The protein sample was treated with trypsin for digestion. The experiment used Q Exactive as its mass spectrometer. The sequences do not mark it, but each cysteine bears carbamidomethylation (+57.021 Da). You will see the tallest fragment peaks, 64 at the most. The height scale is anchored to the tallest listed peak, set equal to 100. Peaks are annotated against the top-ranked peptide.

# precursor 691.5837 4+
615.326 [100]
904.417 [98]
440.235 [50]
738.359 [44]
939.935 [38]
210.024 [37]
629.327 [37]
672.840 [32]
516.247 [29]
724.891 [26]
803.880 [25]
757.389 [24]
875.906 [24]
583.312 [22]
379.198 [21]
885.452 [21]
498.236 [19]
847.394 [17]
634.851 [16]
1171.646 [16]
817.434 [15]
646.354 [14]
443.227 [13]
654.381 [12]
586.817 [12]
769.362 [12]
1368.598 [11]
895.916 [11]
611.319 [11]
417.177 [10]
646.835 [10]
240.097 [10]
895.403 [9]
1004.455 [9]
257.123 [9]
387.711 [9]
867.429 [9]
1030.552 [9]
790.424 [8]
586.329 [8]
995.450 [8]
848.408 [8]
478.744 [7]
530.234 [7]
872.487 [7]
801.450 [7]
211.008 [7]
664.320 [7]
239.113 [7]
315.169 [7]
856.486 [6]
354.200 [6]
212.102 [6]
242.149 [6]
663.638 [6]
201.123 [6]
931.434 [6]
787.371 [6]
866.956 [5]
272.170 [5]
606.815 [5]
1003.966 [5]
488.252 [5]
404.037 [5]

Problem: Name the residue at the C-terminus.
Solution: Arginine (R)

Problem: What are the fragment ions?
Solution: 440.235 -> y3 +HQR, 586.817 -> y10^2, 615.326 -> y11^2 +G, 672.840 -> y12^2 +D, 738.359 -> y13^2 +M, 803.880 -> y14^2 +M, 847.394 -> y15^2 +S, 875.906 -> y16^2 +G, 904.417 -> y17^2 +G, 939.935 -> y18^2 +A, 1003.966 -> y19^2 +Q, 417.177 -> b4, 516.247 -> b5 +V, 629.327 -> b6 +L, 757.389 -> b7 +Q, 885.452 -> b8 +Q, 606.815 -> y11-NH3^2, 664.320 -> y12-NH3^2, 895.403 -> y17-H2O^2, 995.450 -> y19-NH3^2, 498.236 -> b5-H2O, 611.319 -> b6-H2O, 867.429 -> b8-H2O, 488.252 -> a5, 212.102 -> internal-GPG, 242.149 -> internal-LQ, 257.123 -> internal-QQ

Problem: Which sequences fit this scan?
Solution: TPMSVLQQAGGSMMDGPGPRIPDHQR [95%]

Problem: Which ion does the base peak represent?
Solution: Assignment for m/z 615.326: y11^2, i.e. the last 11 residues (GPGPRIPDHQR), charge 2+.

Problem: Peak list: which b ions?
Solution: b4, b5, b6, b7 and b8.

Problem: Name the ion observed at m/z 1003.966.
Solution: The peak at m/z 1003.966 is y19^2: the last 19 residues (QAGGSMMDGPGPRIPDHQR), charge 2+.

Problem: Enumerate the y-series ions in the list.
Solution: y3, y10, y11, y12, y13, y14, y15, y16, y17, y18 and y19.